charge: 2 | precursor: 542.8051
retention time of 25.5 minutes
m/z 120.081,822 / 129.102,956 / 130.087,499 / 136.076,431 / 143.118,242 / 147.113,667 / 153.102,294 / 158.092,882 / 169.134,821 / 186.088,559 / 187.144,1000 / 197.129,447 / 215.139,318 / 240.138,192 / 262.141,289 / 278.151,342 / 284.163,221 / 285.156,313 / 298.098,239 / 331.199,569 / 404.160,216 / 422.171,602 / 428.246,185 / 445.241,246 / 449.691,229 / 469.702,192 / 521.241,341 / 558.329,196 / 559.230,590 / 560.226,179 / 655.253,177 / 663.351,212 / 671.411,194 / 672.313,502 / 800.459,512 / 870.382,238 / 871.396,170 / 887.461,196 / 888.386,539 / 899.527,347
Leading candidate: NAVELLNPSK 0.99
Elemental formula: C47H81N13O16
Bonds covered: 7 of 9
Neutral mass: 1083.596 Da
Order taken from the database: N1-A2, P8-S9
Peak assignments: y1-18 = 129.102; y1-17 = 130.087; y1 = 147.113; a2 = 158.092; b2 = 186.088; b3 = 285.156; y3 = 331.199; y4 = 445.241; y5 = 558.329; y6 = 671.411; y7 = 800.459; y8 = 899.527

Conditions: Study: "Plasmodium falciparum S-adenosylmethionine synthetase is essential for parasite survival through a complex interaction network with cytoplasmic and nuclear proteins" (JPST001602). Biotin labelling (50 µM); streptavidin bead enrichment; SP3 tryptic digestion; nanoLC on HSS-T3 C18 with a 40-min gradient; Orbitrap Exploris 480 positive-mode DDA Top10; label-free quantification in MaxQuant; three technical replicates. The sample: organism: Plasmodium falciparum; strain: NF54; extract: streptavidin pull-down of biotinylated proteins; method: nanoLC-MS/MS Orbitrap Exploris 480 DDA positive mode. The proteins underwent trypsin digestion. Precursor fragmentation: HCD.